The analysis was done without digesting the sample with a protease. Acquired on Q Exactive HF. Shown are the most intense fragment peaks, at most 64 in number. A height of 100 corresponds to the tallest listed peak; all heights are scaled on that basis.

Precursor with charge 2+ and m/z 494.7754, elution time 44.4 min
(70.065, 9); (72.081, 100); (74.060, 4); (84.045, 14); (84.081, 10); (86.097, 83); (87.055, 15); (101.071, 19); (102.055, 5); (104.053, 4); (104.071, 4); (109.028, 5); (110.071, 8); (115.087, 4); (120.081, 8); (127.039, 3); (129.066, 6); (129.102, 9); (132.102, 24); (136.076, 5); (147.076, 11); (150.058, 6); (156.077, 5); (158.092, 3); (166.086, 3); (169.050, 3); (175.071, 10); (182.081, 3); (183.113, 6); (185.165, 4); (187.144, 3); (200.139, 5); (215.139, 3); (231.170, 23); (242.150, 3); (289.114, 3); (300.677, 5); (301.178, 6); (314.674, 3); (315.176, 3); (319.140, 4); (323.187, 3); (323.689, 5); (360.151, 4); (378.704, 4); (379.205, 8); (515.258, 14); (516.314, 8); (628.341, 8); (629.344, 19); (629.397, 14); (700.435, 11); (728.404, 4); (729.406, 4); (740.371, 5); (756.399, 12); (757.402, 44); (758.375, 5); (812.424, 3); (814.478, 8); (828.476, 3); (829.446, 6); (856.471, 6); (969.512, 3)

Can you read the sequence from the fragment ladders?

Precursor (2+) at m/z 494.7754: neutral mass 987.536 Da.

We read the y series from the C-terminus, starting from water plus a proton (19.018):
y1 132.102: +113.084 = L/I
y2 231.170: +99.068 = V
y4 516.314: +285.144 = possibly E + R, or V + W
y5 629.397: +113.083 = L/I
y6 700.435: +71.038 = A
y7 814.478: +114.043 = N
Last y -> MH+ (whole peptide): 174.07 = possibly A + C, or S + S

The b-ion series, read from the N-terminus, with a start of 1.007 (one proton):
b2 175.071: +174.064 = possibly A + C, or S + S
b3 289.114: +114.043 = N
b4 360.151: +71.037 = A
b 758.375: +398.224 = a stretch that the mass alone does not identify
From the last b ion to the whole peptide (MH+, less water): 212.16 = possibly L/I + V

Sequence with mass gaps: <gap 174.064>NAL<gap 285.144>VL. I and L are not distinguished.

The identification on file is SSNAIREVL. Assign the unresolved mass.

SS accounts for the 174.064 gap (calc. 174.064).
RE accounts for the 285.144 gap (calc. 285.144).
Total: 987.535 Da calculated, 987.536 Da from the precursor.

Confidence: confident, 99%
Peak assignments: 72.08 imm V | 86.10 imm L/I | 132.10 y1 | 231.17 y2 | 87.06 imm N | 629.40 y5 | 84.05 imm E-H2O | 147.08 a2 | 700.44 y6 | 175.07 b2 | 516.31 y4 | 814.48 y7 | 758.38 b7 | 102.06 imm E | 740.37 b7-H2O | 360.15 b4 | 289.11 b3